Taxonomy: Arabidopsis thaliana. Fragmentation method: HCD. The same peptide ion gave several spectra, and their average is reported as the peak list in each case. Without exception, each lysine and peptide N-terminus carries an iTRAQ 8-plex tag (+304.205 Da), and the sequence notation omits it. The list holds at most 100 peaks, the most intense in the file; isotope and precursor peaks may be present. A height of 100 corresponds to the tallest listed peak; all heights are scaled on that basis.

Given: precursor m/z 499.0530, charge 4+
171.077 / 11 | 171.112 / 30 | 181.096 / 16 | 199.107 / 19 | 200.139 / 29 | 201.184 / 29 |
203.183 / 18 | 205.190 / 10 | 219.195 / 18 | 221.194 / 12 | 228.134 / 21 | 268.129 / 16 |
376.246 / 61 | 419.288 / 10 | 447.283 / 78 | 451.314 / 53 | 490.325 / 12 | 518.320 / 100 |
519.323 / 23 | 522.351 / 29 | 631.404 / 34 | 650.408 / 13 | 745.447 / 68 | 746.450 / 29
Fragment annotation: 171.11 int PT-CO | 181.10 int PT-H2O | 199.11 int PT | 200.14 int LN-CO | 228.13 int LN | 376.25 b_1 | 419.29 a_2 | 447.28 b_2 | 451.31 y_1 | 490.33 a_3 | 518.32 b_3 | 519.32 b_3 isotope | 522.35 y_2 | 631.40 b_4 | 650.41 y_4 | 745.45 b_5 | 746.45 b_5 isotope
Putative peptide: AAALNIVPTSTGAAK
Conf.: 0.99
Lower-ranked matches: none found
Modifications: only the fixed ones | Theoretical neutral mass: 1992.1829 Da | Matched intensity: 84% | Bonds covered: 8 of 14 | Order not fixed by the main ion series: I6-T11, G12-A13